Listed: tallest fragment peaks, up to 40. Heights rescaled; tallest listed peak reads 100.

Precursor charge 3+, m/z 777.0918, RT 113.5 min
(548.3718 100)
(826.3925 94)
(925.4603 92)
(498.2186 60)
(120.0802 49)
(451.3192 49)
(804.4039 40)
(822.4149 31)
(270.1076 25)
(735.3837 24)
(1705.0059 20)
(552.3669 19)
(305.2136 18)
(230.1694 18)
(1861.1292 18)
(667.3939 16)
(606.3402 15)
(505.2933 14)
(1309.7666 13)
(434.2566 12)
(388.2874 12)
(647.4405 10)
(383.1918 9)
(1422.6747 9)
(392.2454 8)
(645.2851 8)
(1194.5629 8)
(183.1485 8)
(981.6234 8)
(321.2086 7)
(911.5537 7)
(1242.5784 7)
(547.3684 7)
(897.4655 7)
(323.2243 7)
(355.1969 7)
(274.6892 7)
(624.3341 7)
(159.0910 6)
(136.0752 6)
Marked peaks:
y1 +K(tmtpro) 451.32
y2 +P 548.37
y2(2+) 274.69
y3 +V 647.44
b1 +(tmtpro)-S 392.25
b3 +MT 624.33
b5 +SD 826.39
b6 +V 925.46
b9 +PGD 1194.56
b11 +LD 1422.67
a6 897.47
internal PGD 270.11
internal PGDL 383.19
internal PGDLD 498.22
internal PGDLDF 645.29
F immonium 120.08
tag ion 305.21
Leading candidate: (tmtpro)-SMTSDVPGDLDFLVPK(tmtpro) [0.99]
Modified residues: a TMTpro tag on the N-terminus and a TMTpro tag on K16 | Elemental formula: C92[13C]14H171N19[15N]4O32S | Share of listed intensity explained: 63% | Precursor neutral mass: 2328.254 Da

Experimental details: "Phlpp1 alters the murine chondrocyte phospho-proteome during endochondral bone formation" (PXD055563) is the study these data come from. The analysed material came from Mus musculus. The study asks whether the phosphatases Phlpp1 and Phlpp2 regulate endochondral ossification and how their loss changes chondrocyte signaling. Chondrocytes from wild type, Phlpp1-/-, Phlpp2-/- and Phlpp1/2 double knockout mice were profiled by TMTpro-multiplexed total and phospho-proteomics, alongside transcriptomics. Sample conditions: material: chondrocytes; extract: total protein (unenriched); fraction: 04. The digest was prepared with trypsin. Instrument: Orbitrap Fusion Lumos.